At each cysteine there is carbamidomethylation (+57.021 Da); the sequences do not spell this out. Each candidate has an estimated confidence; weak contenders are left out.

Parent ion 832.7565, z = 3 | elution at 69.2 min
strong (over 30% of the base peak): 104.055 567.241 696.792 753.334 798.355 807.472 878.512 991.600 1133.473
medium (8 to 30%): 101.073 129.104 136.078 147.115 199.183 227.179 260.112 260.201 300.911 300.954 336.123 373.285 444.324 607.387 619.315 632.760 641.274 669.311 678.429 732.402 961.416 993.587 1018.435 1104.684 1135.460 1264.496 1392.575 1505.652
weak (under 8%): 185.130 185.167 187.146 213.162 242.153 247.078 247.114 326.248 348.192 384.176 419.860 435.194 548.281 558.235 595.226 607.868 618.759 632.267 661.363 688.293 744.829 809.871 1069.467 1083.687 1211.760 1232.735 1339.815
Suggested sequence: M(ox)VHN(deam)GIEYGDMQLIAEAYALLK - 95%
Mods: oxidation on M1 and deamidation on N4; Chemical formula: C111H174N26O35S2; Precursor mass error: +16.0 ppm; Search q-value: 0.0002; From protein: 6-phosphogluconate dehydrogenase, decarboxylating (gndA, A0A1D2LDY5); Protein positions: 184-205; Protein's organism: Brochothrix thermosphacta; Measured neutral mass: 2495.248 Da; Order not shown by the fragments: M1-V2, N4-I6
Explained peaks: imm. Q (101.073) | imm. M (104.055) | y(1)-H2O (129.104) | imm. Y (136.078) | y(1) (147.115) | internal IA (185.130) | y(3)++ (187.146) | internal LI-CO (199.183) | internal LI (227.179) | internal QL (242.153) | internal DM (247.078) | b(2) (247.114) | internal MQ (260.112) | y(2) (260.201) | internal YGD (336.123) | y(3) (373.285) | b(3) (384.176) | internal AEAY (435.194) | y(4) (444.324) | b(10)-H2O++ (558.235) | b(10)++ (567.241) | y(5) (607.387) | y(11)-H2O++ (607.868) | b(11)++ (632.760) | b(6) (669.311) | y(6) (678.429) | b(12)++ (696.792) | b(13)-NH3++ (744.829) | b(13)++ (753.334) | b(7) (798.355) | y(7) (807.472) | b(14)++ (809.871) | y(8) (878.512) | b(8) (961.416) | y(9) (991.600) | b(9) (1018.435) | b(10)-CH4SO (1069.467) | y(10) (1104.684) | b(10) (1133.473) | y(11) (1232.735) | b(12) (1392.575) | b(13) (1505.652)

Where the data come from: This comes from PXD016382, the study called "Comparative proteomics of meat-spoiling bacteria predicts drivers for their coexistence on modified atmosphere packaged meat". Recorded for this sample: material: bacterial cells; medium: meat simulation medium; time: exponential growth phase. The protease used was trypsin. Acquisition details: instrument Q Exactive HF-X, fragmentation HCD.